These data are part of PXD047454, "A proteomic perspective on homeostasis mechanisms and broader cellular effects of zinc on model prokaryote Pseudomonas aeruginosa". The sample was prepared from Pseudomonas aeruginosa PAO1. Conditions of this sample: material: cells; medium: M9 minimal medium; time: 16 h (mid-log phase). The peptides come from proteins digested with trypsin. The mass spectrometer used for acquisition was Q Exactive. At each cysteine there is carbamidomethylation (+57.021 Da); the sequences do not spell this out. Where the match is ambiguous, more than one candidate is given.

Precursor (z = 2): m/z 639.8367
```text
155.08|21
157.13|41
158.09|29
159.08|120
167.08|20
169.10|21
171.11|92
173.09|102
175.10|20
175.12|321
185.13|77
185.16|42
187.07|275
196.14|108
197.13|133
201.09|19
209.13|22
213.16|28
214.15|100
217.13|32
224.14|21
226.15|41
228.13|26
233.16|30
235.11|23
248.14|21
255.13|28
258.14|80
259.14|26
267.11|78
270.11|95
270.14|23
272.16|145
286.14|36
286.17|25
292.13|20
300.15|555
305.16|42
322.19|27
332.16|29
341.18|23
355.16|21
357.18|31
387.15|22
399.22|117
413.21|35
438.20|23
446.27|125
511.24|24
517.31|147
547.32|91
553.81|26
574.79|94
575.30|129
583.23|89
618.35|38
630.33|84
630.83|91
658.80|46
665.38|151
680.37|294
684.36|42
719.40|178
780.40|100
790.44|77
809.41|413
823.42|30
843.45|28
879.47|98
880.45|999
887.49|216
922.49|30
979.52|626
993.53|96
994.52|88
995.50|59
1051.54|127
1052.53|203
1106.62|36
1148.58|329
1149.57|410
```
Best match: DAIVAEYAGLTR
How sure: confident, 99%
Mods: none
Error: -2.1 ppm
Share of listed intensity explained: 53%
Bond coverage: 8 of 11
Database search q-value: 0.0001
Observed mass: 1277.659 Da
Labelled peaks: 175.12 (y1), 446.27 (y4), 517.31 (y5), 680.37 (y6), 809.41 (y7), 880.45 (y8), 979.52 (y9), 187.07 (b2), 300.15 (b3), 399.22 (b4), 158.09 (y1-NH3), 259.14 (y2-NH3), 159.08 (a2), 272.16 (a3), 630.83 (p-H2O++), 157.13 (internal-AI-CO), 171.11 (internal-VA), 173.09 (internal-AE-CO), 185.13 (internal-AI), 185.16 (internal-IV-CO), 201.09 (internal-AE), 213.16 (internal-IV), 235.11 (internal-YA), 292.13 (internal-YAG)
Likely also present: KPGDVDMVIFR (2+), giving 226.15 (b2), 322.19 (y2), 665.38 (y5), 780.40 (y6), 879.47 (y7), 1148.58 (y10)